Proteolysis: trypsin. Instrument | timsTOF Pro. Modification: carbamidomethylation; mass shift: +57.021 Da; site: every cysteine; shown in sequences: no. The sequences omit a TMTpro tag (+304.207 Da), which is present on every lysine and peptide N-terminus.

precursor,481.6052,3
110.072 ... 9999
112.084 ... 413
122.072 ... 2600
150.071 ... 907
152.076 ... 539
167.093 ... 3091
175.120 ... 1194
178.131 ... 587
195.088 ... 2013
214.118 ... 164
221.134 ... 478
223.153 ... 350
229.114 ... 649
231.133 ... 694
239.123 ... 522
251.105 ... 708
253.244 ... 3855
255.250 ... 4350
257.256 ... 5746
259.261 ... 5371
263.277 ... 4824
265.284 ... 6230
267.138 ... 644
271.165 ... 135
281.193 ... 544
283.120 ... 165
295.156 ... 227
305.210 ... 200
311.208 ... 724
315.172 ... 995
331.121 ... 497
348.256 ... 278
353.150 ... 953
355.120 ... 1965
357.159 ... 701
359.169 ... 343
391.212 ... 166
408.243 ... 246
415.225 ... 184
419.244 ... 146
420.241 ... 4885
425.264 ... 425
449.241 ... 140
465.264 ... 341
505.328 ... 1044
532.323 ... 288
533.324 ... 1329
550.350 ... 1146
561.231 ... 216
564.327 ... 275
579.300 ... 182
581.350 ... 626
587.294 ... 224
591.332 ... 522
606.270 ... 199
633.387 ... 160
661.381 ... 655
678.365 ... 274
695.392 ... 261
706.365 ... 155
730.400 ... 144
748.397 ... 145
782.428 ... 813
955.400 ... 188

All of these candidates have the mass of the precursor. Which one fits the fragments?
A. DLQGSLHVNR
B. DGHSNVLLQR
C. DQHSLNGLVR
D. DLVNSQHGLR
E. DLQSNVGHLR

Best fit: E
Matched fragment ions of the b and y series: 5 for A, 2 for B, 2 for C, 3 for D and 8 for E.

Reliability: 0.99
Annotation: imm(H) (110.072), y1 (175.120), b1 (420.241), y3 (425.264), y4-NH3 (465.264), a2 (505.328), b2 (533.324), y5-NH3 (564.327), y5 (581.350), a3 (633.387), b3 (661.381), y6-NH3 (678.365), y6 (695.392), b4-H2O (730.400), y7 (782.428)